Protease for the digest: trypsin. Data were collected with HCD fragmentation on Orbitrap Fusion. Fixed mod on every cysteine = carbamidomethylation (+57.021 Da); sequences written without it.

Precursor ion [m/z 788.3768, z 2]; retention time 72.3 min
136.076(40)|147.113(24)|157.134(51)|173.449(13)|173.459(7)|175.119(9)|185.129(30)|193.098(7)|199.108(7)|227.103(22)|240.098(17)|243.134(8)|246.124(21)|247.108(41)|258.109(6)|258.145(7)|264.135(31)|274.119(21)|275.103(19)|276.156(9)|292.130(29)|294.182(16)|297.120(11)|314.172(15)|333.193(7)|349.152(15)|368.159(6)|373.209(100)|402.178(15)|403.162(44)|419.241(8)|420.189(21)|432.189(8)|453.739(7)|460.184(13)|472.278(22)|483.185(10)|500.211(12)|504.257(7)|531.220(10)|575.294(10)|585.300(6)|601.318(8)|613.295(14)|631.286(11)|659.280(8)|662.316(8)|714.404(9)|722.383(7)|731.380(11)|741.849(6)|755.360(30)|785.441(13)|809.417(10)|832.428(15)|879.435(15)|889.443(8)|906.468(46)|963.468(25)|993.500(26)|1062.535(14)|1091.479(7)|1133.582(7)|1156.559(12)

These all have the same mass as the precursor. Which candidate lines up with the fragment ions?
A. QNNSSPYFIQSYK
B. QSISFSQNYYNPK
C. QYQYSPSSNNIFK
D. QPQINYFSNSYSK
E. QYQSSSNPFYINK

Answer: C (QYQYSPSSNNIFK). Looking at matched b and y ions, we get 2 for A, 1 for B, 10 for C, 1 for D and 4 for E.

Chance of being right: 99%
Annotation: 147.113 is y1, 294.182 is y2, 722.383 is y6, 809.417 is y7, 906.468 is y8, 453.739 is y8++, 993.500 is y9, 1156.559 is y10, 292.130 is b2, 420.189 is b3, 889.443 is y8-NH3, 274.119 is b2-H2O, 275.103 is b2-NH3, 402.178 is b3-H2O, 403.162 is b3-NH3, 264.135 is a2, 500.211 is PSSNN internal, 613.295 is PSSNNI internal, 136.076 is immonium Y
Probably co-isolated: AIEQGYQALEVPEK, 2+, precursor 787.91. Ions: 185.129 is b2, 276.156 is y2, 314.172 is b3, 373.209 is y3, 472.278 is y4, 601.318 is y5, 662.316 is b6, 714.404 is y6, 785.441 is y7, 1133.582 is y10